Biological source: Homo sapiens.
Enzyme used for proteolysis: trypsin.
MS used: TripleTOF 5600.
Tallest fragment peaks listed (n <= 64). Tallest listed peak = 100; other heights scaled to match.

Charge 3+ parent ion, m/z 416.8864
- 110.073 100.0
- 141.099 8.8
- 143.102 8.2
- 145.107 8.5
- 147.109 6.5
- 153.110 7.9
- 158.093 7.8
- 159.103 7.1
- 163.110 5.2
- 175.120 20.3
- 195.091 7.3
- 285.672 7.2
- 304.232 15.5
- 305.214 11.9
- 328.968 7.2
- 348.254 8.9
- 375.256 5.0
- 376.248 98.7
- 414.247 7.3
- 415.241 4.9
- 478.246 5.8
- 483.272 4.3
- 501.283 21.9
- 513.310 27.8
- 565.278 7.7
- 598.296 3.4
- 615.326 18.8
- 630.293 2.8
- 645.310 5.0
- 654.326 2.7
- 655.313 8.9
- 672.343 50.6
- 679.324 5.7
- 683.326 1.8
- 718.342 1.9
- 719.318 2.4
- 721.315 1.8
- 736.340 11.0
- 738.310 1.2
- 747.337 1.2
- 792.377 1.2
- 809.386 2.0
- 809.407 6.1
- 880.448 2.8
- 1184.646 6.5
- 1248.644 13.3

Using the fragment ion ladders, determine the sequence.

The precursor m/z of 416.8864 at charge 3+ translates to a neutral mass of 1247.637 Da.

The y ladder begins at 19.018 (water plus a proton) and is read from the C-terminus:
y1 175.120: +156.102 = R
y? 478.246: +303.126 = possibly M(+15.99) + R (order not shown)
y? 565.278: +87.032 = S
y? 679.324: +114.046 = N
y? 736.340: +57.016 = G
What remains between the final y ion and the whole peptide (MH+)? 512.30 = possibly A + H, after taking off the terminal +304.21 (order not shown)

b ions in order from the N-terminus, measured from a proton (1.007):
b1 376.248: +375.241 = A with the terminal +304.21
b2 513.310: +137.062 = H

That gives [+304.2054]-AHGNS[gap 303.126]R; these steps do not settle the rest.

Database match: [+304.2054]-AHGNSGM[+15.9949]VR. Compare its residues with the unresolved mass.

- GM[+15.9949]V: calculated 303.125, observed 303.126
Total: 1247.635 Da calculated, 1247.637 Da from the precursor.

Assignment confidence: 0.99
Fragment annotation: [(175.120, "y1+"), (478.246, "y4+"), (565.278, "y5+"), (679.324, "y6+"), (736.340, "y7+"), (376.248, "b1+"), (513.310, "b2+"), (285.672, "b3++"), (158.093, "y1-NH3+"), (414.247, "y4-CH4SO+"), (501.283, "y5-CH4SO+"), (615.326, "y6-CH4SO+"), (672.343, "y7-CH4SO+"), (718.342, "y7-H2O+"), (719.318, "y7-NH3+"), (809.407, "y8-CH4SO+"), (348.254, "a1+"), (1248.644, "precursor+"), (110.073, "immonium H"), (305.214, "intact tag")]